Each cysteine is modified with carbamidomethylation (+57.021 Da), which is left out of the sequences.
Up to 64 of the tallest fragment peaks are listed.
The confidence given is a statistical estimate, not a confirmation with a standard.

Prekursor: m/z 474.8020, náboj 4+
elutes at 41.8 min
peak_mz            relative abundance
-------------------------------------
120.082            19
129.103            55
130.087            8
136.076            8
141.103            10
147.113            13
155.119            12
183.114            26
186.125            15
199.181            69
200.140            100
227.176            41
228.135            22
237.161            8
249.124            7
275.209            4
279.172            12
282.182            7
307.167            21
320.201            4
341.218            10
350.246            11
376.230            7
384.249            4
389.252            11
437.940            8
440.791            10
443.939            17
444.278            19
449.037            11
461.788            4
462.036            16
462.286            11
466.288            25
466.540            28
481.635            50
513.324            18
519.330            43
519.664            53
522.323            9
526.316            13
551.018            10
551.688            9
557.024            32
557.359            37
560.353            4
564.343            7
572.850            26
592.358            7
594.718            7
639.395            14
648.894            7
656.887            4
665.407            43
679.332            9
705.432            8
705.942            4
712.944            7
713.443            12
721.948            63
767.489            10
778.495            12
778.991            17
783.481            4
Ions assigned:
y1 +K	147.11
y2 +K	275.21
y3 +N	389.25
y4 +H	526.32
y5 +L	639.40
y5²⁺	320.20
y6 +K	767.49
y6²⁺	384.25
y7²⁺ +L	440.79
y8²⁺ +Y	522.32
y9²⁺ +T	572.85
y11²⁺ +GK	665.41
y11³⁺	443.94
y12²⁺ +L	721.95
y12³⁺	481.64
y13²⁺ +L	778.50
y13³⁺	519.33
y14³⁺ +L	557.02
y15³⁺ +L	594.72
b2 +NL	228.14
b3 +L	341.22
y1-H2O	129.10
y1-NH3	130.09
y11-NH3²⁺	656.89
y12-H2O²⁺	712.94
a2	200.14
internal-GK	186.13
internal-LL-CO	199.18
internal-LL	227.18
imm(Y)	136.08
y11³⁺ M+1	444.28
y13³⁺ M+1	519.66
y14³⁺ M+1	557.36
y12-H2O²⁺ M+1	713.44
y13²⁺ M+1	778.99
Candidates:
#1 NLLLLGKTYLKLHNKK, 99%
PTMs: none
Formula: C89H154N24O21
Calculated mass: 1895.1720 Da
Mass error: +3.6 ppm
Cleavages seen: 14 of 15
Protein: Regulator of microtubule dynamics protein 1 (RMDN1, Q96DB5)
Organism: Homo sapiens
Observed mass: 1895.179 Da
Residues whose order the peaks leave open: G6-K7

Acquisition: The sample material stems from Homo sapiens. Digest: trypsin. Fragmented by HCD.